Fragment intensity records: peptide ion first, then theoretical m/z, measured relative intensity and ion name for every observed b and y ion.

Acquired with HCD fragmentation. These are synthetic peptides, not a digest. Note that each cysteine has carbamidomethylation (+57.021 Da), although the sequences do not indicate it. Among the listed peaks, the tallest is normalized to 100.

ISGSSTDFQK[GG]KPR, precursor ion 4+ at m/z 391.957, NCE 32
- 175.119 = 17 = y1
- 201.123 = 15 = b2
- 258.145 = 2 = b3
- 272.172 = 100 = y2
- 321.706 = 7 = y4++
- 345.177 = 3 = b4
- 385.735 = 8 = y5++
- 400.267 = 49 = y3
- 431.886 = 1 = b11+++
- 432.209 = 1 = b5
- 459.269 = 64 = y6++
- 516.783 = 50 = y7++
- 567.307 = 39 = y8++
- 610.823 = 38 = y9++
- 642.405 = 66 = y4
- 647.325 = 1 = b11++
- 648.284 = 1 = b7
- 654.339 = 25 = y10++
- 682.849 = 16 = y11++
- 770.463 = 40 = y5
- 917.532 = 18 = y6
- 1032.558 = 14 = y7
- 1133.606 = 5 = y8

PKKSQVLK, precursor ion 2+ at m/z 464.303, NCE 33
- 147.113 = 43 = y1
- 226.155 = 34 = b2
- 244.166 = 10 = y4++
- 260.197 = 18 = y2
- 334.708 = 7 = b6++
- 351.729 = 2 = y6++
- 354.250 = 6 = b3
- 359.265 = 4 = y3
- 391.250 = 5 = b7++
- 415.777 = 30 = y7++
- 487.324 = 4 = y4
- 569.341 = 5 = b5
- 574.356 = 38 = y5
- 668.409 = 14 = b6
- 702.451 = 100 = y6
- 781.493 = 17 = b7
- 830.546 = 43 = y7

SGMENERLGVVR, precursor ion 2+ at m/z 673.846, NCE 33
- 145.061 = 3 = b2
- 175.119 = 100 = y1
- 274.187 = 14 = y2
- 276.101 = 15 = b3
- 350.235 = 35 = y6++
- 373.256 = 3 = y3
- 405.144 = 7 = b4
- 414.756 = 6 = y7++
- 430.277 = 25 = y4
- 471.778 = 46 = y8++
- 487.722 = 3 = b9++
- 519.187 = 4 = b5
- 536.299 = 5 = y9++
- 537.256 = 2 = b10++
- 543.361 = 28 = y5
- 601.819 = 5 = y10++
- 630.330 = 5 = y11++
- 648.229 = 5 = b6
- 699.462 = 6 = y6
- 804.331 = 11 = b7
- 917.415 = 4 = b8
- 974.436 = 11 = b9
- 1073.504 = 27 = b10
- 1172.573 = 39 = b11

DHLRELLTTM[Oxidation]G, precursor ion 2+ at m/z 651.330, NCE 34
- 223.075 = 100 = y2
- 253.093 = 53 = b2
- 324.122 = 43 = y3
- 326.164 = 10 = b5++
- 366.177 = 13 = b3
- 382.706 = 36 = b6++
- 425.170 = 11 = y4
- 439.248 = 34 = b7++
- 489.772 = 26 = b8++
- 522.278 = 72 = b4
- 540.296 = 11 = b9++
- 593.816 = 7 = y10++
- 651.338 = 73 = y6
- 764.405 = 50 = b6
- 877.489 = 67 = b7
- 978.537 = 35 = b8
- 1049.566 = 10 = y9
- 1079.584 = 20 = b9

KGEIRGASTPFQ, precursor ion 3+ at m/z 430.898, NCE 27
- 147.076 = 98 = y1
- 294.145 = 7 = y2
- 391.198 = 3 = y3
- 400.225 = 3 = b8++
- 450.749 = 100 = b9++
- 499.275 = 49 = b10++
- 572.809 = 64 = b11++
- 799.442 = 2 = b8
- 900.490 = 15 = b9

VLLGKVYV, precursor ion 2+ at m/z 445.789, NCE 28
- 118.086 = 7 = y1
- 213.160 = 64 = b2
- 281.150 = 6 = y2
- 326.244 = 2 = b3
- 339.713 = 4 = y6++
- 380.218 = 3 = y3
- 396.255 = 2 = y7++
- 508.313 = 6 = y4
- 511.360 = 12 = b5
- 565.334 = 46 = y5
- 610.429 = 5 = b6
- 678.419 = 100 = y6
- 773.492 = 4 = b7
- 791.503 = 22 = y7

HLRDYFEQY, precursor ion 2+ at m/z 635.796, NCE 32
- 182.081 = 26 = y1
- 251.150 = 14 = b2
- 261.643 = 11 = b4++
- 310.140 = 7 = y2
- 343.174 = 17 = b5++
- 407.251 = 5 = b3
- 416.709 = 34 = b6++
- 481.230 = 75 = b7++
- 522.278 = 23 = b4
- 545.259 = 39 = b8++
- 685.342 = 27 = b5
- 832.410 = 47 = b6
- 961.453 = 100 = b7
- 1020.442 = 15 = y7
- 1089.511 = 17 = b8
- 1133.526 = 15 = y8

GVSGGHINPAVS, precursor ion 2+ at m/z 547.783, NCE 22
- 106.050 = 2 = y1
- 157.097 = 2 = b2
- 205.118 = 20 = y2
- 361.683 = 1 = b8++
- 373.208 = 6 = y4
- 410.209 = 16 = b9++
- 445.728 = 100 = b10++
- 487.251 = 1 = y5
- 495.262 = 66 = b11++
- 608.315 = 1 = b7
- 722.358 = 12 = b8
- 890.448 = 55 = b10
- 938.469 = 2 = y10
- 989.516 = 2 = b11

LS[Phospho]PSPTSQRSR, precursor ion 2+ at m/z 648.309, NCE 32
- 175.119 = 3 = y1
- 262.151 = 2 = y2
- 416.225 = 14 = y7++
- 459.741 = 2 = y8++
- 508.268 = 100 = y9++
- 591.767 = 2 = y10++
- 633.343 = 1 = y5
- 831.443 = 5 = y7
- 918.475 = 3 = y8

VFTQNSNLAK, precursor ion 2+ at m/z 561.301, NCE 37
- 147.113 = 28 = y1
- 218.150 = 36 = y2
- 247.144 = 52 = b2
- 331.234 = 16 = y3
- 348.192 = 4 = b3
- 438.233 = 5 = y8++
- 445.277 = 16 = y4
- 532.309 = 33 = y5
- 646.352 = 76 = y6
- 774.410 = 33 = y7
- 875.458 = 100 = y8
- 1022.527 = 17 = y9

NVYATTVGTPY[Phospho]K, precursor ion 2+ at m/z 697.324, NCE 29
- 147.113 = 15 = y1
- 214.119 = 57 = b2
- 377.182 = 31 = b3
- 448.219 = 4 = b4
- 487.195 = 67 = y3
- 588.243 = 6 = y4
- 645.264 = 47 = y5
- 744.333 = 25 = y6
- 845.380 = 24 = y7
- 946.428 = 47 = y8
- 1017.465 = 53 = y9
- 1180.529 = 100 = y10

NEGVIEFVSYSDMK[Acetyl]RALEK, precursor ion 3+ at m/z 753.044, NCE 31
- 147.113 = 20 = y1
- 244.093 = 75 = b2
- 276.155 = 6 = y2
- 301.114 = 61 = b3
- 400.183 = 17 = b4
- 616.378 = 5 = y5
- 642.309 = 5 = b6
- 685.343 = 26 = y11++
- 734.877 = 26 = y12++
- 808.411 = 57 = y13++
- 872.932 = 75 = y14++
- 917.524 = 28 = y7
- 929.474 = 100 = y15++
- 979.009 = 8 = y16++
- 1007.519 = 65 = y17++
- 1032.551 = 8 = y8
- 1119.583 = 36 = y9
- 1282.646 = 29 = y10
- 1369.678 = 59 = y11
- 1468.746 = 18 = y12

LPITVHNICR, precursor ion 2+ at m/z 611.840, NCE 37
- 175.119 = 31 = y1
- 211.144 = 49 = b2
- 335.150 = 4 = y2
- 350.171 = 31 = y5++
- 399.706 = 3 = y6++
- 425.276 = 6 = b4
- 448.234 = 9 = y3
- 450.229 = 14 = y7++
- 506.771 = 9 = y8++
- 555.298 = 29 = y9++
- 562.277 = 38 = y4
- 699.336 = 85 = y5
- 798.404 = 41 = y6
- 899.452 = 100 = y7
- 1012.536 = 49 = y8
- 1109.588 = 15 = y9

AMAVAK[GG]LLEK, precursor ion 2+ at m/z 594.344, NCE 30
- 147.113 = 11 = y1
- 203.085 = 66 = b2
- 274.122 = 63 = b3
- 276.155 = 12 = y2
- 373.190 = 12 = b4
- 389.239 = 11 = y3
- 408.253 = 6 = y6++
- 444.228 = 3 = b5
- 457.787 = 12 = y7++
- 493.306 = 17 = y8++
- 502.324 = 17 = y4
- 558.826 = 9 = y9++
- 686.365 = 3 = b6
- 744.461 = 30 = y5
- 799.449 = 3 = b7
- 815.499 = 100 = y6
- 912.534 = 2 = b8
- 914.567 = 49 = y7
- 985.604 = 79 = y8
- 1041.576 = 2 = b9
- 1116.645 = 2 = y9